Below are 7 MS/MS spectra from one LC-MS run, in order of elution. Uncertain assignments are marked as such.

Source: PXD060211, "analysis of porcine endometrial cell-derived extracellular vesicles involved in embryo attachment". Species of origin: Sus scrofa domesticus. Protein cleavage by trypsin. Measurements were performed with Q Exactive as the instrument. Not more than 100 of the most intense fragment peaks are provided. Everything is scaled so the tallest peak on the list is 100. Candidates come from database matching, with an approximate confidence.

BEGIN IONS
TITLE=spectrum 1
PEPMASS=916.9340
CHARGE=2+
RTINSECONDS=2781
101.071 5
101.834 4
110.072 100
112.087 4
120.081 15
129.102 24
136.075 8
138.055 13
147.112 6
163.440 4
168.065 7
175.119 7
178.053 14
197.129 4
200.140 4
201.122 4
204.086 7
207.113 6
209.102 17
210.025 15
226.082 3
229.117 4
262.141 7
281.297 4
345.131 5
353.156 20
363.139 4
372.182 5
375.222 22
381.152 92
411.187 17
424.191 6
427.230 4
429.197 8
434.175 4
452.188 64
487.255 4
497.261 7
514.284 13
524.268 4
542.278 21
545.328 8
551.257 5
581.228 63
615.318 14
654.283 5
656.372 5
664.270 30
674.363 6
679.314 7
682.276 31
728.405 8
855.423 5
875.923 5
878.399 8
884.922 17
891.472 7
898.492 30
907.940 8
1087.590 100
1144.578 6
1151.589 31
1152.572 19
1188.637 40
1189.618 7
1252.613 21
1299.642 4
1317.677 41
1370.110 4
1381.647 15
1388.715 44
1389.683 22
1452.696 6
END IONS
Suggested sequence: [Formyl]-SQHAETPVYLGATAGM[Oxidation]R - 0.50; alternatively S[Formyl]QHAETPVYLGATAGM[Oxidation]R - 0.35
Peak labels for the leading candidate: 101.07 (Imm-Q), 110.07 (Imm-H), 112.09 (Imm-R-NH3), 136.08 (Imm-Y), 175.12 (y1), 197.13 (int. PV), 209.10 (int. HA), 226.08 (b2-H2O), 353.16 (a3), 363.14 (b3-H2O), 381.15 (b3), 424.19 (a4), 434.18 (b4-H2O), 452.19 (b4), 551.26 (y5), 581.23 (b5), 615.32 (y7-CH4SO), 654.28 (a6), 664.27 (b6-H2O), 679.31 (y7), 682.28 (b6), 728.41 (y8-CH4SO), 878.40 (b8), 907.94 (precursor-H2O++), 1087.59 (y11-CH4SO), 1151.59 (y11), 1188.64 (y12-CH4SO), 1252.61 (y12), 1317.68 (y13-CH4SO), 1388.72 (y14-CH4SO), 1452.70 (y14)

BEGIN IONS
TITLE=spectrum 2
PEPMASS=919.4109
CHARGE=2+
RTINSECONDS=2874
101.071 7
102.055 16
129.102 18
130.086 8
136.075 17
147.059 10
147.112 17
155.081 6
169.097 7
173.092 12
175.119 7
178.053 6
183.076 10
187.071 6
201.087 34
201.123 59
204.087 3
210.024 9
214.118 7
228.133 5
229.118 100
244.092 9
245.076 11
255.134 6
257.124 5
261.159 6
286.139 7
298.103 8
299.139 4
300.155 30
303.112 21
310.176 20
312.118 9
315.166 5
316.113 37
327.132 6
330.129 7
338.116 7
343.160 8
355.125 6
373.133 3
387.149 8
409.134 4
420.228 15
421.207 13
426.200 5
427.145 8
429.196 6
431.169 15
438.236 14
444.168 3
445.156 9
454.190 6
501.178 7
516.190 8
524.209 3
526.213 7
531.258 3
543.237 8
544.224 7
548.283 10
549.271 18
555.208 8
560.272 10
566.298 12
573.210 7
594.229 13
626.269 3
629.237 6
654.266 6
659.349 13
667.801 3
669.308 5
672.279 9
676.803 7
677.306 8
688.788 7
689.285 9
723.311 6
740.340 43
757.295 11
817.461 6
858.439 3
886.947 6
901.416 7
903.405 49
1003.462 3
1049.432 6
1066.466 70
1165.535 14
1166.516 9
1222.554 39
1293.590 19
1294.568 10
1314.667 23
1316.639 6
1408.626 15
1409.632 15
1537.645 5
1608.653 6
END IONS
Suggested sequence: VEAEDAGVYYC[+71.0371]QQYK with an M+1 precursor - 0.90
Peak labels: 101.07 (Imm-Q), 102.06 (Imm-E), 129.10 (y1-H2O), 130.09 (y1-NH3), 136.08 (Imm-Y), 147.11 (y1), 173.09 (int. EA-CO), 183.08 (int. EA-H2O), 187.07 (int. DA), 201.09 (int. EA), 201.12 (a2), 228.13 (int. AGV), 229.12 (b2), 244.09 (int. DAG), 245.08 (int. ED), 257.12 (int. QQ), 298.10 (int. AED-H2O), 299.14 (int. YY-CO), 300.16 (b3), 303.11 (int. C[+71.0371]Q), 310.18 (y2), 312.12 (int. EAE-H2O), 316.11 (int. AED), 327.13 (int. YY), 330.13 (int. EAE), 338.12 (int. YC[+71.0371]), 343.16 (int. DAGV), 373.13 (int. EDAG), 387.15 (int. AEDA), 421.21 (y3-NH3), 426.20 (int. VYY), 429.20 (b4), 431.17 (int. C[+71.0371]QQ), 438.24 (y3), 445.16 (int. EAED), 501.18 (int. YYC[+71.0371]), 526.21 (b5-H2O), 544.22 (b5), 548.28 (y4-H2O), 549.27 (y4-NH3), 566.30 (y4), 594.23 (int. YC[+71.0371]QQ), 629.24 (int. YYC[+71.0371]Q), 654.27 (b7-H2O), 672.28 (b7), 723.31 (y5-NH3), 740.34 (y5), 903.41 (y6), 1049.43 (y7-NH3), 1066.47 (y7), 1165.54 (y8), 1222.55 (y9), 1293.59 (y10), 1408.63 (y11), 1409.63 (y11 iso1), 1537.65 (y12)

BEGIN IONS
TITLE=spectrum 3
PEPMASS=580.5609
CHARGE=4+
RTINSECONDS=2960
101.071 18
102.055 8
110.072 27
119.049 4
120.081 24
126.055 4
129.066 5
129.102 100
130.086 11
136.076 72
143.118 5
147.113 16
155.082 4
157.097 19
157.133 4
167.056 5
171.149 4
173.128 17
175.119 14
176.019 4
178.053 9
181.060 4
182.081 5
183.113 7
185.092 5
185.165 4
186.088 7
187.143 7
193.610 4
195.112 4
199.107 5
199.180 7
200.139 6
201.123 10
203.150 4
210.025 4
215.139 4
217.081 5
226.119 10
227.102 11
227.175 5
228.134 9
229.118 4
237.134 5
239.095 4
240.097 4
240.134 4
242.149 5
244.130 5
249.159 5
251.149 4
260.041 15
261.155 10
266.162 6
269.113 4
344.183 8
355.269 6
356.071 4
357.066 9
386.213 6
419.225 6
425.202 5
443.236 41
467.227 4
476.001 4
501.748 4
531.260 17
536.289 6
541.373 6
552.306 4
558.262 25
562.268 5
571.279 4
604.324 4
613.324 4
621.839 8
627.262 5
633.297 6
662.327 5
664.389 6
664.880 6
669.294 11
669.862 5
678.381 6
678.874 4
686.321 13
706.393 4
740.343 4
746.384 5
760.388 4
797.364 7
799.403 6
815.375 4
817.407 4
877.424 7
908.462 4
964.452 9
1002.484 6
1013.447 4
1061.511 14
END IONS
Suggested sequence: KLISVDKEQSNIYLQN[Deamidated]GPNR with an M+2 precursor - 0.45
Peak labels: 101.07 (Imm-Q), 102.06 (Imm-E), 136.08 (Imm-Y), 175.12 (y1), 193.61 (y3++), 355.27 (b3), 386.21 (y3), 443.24 (y4), 541.37 (b5), 558.26 (y5), 613.32 (b11-NH3++), 621.84 (b11++), 669.29 (y6-NH3), 669.86 (b12-NH3++), 678.38 (b12++), 686.32 (y6), 799.40 (y7)

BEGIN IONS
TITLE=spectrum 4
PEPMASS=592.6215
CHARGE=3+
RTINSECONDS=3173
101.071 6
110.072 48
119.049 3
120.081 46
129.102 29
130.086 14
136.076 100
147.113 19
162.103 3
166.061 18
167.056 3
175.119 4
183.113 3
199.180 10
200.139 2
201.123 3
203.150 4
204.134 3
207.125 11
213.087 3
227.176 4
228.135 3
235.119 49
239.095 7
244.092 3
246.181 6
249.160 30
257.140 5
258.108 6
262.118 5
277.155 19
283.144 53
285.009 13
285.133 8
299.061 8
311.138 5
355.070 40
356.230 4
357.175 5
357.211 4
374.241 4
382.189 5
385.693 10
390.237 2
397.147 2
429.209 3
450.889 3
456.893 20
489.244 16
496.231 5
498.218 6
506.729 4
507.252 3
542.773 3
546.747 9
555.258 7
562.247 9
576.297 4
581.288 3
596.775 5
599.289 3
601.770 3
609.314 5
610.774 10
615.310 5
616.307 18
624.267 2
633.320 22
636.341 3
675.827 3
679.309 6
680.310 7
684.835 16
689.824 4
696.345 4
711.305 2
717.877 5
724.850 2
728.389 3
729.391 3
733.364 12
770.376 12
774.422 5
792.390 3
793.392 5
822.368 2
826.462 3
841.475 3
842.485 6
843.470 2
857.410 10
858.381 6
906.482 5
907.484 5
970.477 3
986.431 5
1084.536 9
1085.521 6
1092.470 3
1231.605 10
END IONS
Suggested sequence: YFPHFNLSHGSDQVK - 0.99
Elemental formula: C82H114N22O23
Peak labels: 101.07 (Imm-Q), 110.07 (Imm-H), 120.08 (Imm-F), 129.10 (y1-H2O), 130.09 (y1-NH3), 136.08 (Imm-Y), 147.11 (y1), 183.11 (int. LS-H2O), 200.14 (int. NL-CO), 201.12 (int. LS), 207.13 (int. PH-CO), 228.14 (int. NL), 235.12 (int. PH), 244.09 (int. DQ), 246.18 (y2), 257.14 (int. HF-CO), 262.12 (int. FN), 283.14 (a2), 285.13 (int. HF), 311.14 (b2), 356.23 (y3-H2O), 357.21 (y3-NH3), 374.24 (y3), 382.19 (int. FPH), 385.69 (y7++), 397.15 (int. HGSD), 429.21 (y8++), 456.89 (y12+++), 489.24 (y13+++), 496.23 (int. PHFN), 542.77 (y10++), 576.30 (y5), 609.31 (int. PHFNL), 615.31 (y6-H2O), 616.31 (y11++), 633.32 (y6), 675.83 (y12-H2O++), 684.84 (y12++), 696.35 (int. PHFNLS), 724.85 (y13-NH3++), 733.36 (y13++), 770.38 (y7), 857.41 (y8), 1084.54 (y10), 1231.61 (y11)

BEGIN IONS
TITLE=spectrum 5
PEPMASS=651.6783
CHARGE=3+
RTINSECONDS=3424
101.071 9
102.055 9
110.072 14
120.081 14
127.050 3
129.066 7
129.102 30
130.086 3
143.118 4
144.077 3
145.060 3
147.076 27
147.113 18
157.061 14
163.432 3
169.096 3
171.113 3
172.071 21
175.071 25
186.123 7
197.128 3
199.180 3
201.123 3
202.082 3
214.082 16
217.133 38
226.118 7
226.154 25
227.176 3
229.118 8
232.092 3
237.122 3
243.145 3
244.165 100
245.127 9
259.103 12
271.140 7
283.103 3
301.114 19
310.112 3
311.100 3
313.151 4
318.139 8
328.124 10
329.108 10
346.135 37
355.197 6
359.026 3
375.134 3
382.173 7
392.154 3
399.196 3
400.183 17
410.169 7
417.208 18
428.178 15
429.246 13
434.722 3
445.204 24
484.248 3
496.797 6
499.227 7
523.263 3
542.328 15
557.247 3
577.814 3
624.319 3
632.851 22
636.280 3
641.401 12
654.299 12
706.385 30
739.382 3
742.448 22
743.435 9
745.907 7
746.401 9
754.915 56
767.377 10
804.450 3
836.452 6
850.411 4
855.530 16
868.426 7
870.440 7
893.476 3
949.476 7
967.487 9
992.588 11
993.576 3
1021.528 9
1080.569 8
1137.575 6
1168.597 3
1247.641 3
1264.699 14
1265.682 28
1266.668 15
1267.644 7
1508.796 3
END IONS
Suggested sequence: unknown

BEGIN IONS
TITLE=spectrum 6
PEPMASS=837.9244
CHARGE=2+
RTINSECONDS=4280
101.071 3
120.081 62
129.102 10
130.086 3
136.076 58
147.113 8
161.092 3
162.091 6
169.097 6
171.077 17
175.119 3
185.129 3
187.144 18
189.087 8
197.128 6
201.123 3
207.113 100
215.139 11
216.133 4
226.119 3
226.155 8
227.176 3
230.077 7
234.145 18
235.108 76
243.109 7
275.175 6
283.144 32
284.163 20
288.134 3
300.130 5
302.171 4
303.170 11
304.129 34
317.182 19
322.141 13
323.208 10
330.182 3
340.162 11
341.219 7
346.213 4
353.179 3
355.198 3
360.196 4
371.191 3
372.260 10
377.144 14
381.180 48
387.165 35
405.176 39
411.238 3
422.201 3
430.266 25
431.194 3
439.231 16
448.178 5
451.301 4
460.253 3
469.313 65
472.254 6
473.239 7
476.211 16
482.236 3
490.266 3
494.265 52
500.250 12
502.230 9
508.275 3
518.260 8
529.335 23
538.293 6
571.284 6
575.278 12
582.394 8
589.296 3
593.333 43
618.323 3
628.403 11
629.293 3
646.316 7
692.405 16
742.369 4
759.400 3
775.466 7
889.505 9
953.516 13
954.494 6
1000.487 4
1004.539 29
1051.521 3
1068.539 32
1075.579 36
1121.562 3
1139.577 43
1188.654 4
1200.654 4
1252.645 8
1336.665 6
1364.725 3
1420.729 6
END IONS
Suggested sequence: SFSTLAN[Deamidated]NFVVIM[Oxidation]SK - 0.80; alternatively SFSTLANN[Deamidated]FVVIM[Oxidation]SK - 0.20
Peak labels for the leading candidate: 120.08 (Imm-F), 129.10 (y1-H2O), 130.09 (y1-NH3), 147.11 (y1), 161.09 (int. ST-CO), 171.08 (int. ST-H2O), 185.13 (int. LA), 187.14 (int. TL-CO), 189.09 (int. ST), 197.13 (int. TL-H2O), 207.11 (a2), 215.14 (int. TL), 216.13 (y2-H2O), 230.08 (int. N[Deamidated]N), 234.15 (y2), 235.11 (b2), 284.16 (int. STL-H2O), 302.17 (int. STL), 304.13 (b3-H2O), 317.18 (y3-CH4SO), 322.14 (b3), 346.21 (int. FVV), 360.20 (int. VIM[Oxidation]), 377.14 (int. N[Deamidated]NF), 381.18 (y3), 405.18 (b4-H2O), 430.27 (y4-CH4SO), 460.25 (int. NFVV), 476.21 (int. N[Deamidated]NFV), 494.27 (y4), 518.26 (b5-H2O), 529.34 (y5-CH4SO), 589.30 (b6-H2O), 593.33 (y5), 618.32 (y11-NH3++), 628.40 (y6-CH4SO), 692.41 (y6), 775.47 (y7-CH4SO), 953.52 (y8), 1004.54 (y9-CH4SO), 1051.52 (y9-NH3), 1068.54 (y9), 1075.58 (y10-CH4SO), 1121.56 (y10-H2O), 1139.58 (y10)

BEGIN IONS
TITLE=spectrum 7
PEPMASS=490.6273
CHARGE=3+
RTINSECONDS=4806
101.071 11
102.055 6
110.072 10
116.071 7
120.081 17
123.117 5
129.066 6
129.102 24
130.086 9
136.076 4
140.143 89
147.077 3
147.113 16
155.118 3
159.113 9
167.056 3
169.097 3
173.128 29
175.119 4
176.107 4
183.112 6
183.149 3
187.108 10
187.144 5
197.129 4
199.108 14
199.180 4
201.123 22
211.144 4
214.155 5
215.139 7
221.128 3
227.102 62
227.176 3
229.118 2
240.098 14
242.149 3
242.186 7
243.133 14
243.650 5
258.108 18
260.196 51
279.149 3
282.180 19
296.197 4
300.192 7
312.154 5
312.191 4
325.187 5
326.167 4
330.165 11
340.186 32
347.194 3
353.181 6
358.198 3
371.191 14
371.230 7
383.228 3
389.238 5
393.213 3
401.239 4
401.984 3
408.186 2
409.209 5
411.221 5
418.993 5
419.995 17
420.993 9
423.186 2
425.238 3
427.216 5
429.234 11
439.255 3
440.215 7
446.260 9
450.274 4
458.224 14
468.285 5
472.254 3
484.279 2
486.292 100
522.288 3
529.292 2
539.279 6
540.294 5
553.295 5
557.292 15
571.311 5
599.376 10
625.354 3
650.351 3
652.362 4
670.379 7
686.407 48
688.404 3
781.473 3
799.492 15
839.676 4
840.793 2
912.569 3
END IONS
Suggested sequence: VSLEQILSLPELK with an M+1 precursor - 0.99
Elemental formula: C67H117N15O21
Peak labels: 101.07 (Imm-Q), 102.06 (Imm-E), 129.10 (y1-H2O), 130.09 (y1-NH3), 147.11 (y1), 159.11 (a2), 169.10 (b2-H2O), 187.11 (b2), 242.19 (y2-H2O), 243.65 (y4++), 260.20 (y2), 282.18 (b3-H2O), 300.19 (b3), 312.15 (int. SLE-H2O), 330.17 (int. SLE), 340.19 (int. LPE), 353.18 (int. LEQ-H2O), 371.19 (int. LEQ), 371.23 (y3-H2O), 389.24 (y3), 401.24 (a4), 411.22 (b4-H2O), 427.22 (int. SLPE), 429.23 (b4), 458.22 (int. SLEQ), 468.29 (y4-H2O), 484.28 (int. LEQI), 486.29 (y4), 539.28 (b5-H2O), 557.29 (b5), 599.38 (y5), 652.36 (b6-H2O), 670.38 (b6), 686.41 (y6), 799.49 (y7), 912.57 (y8)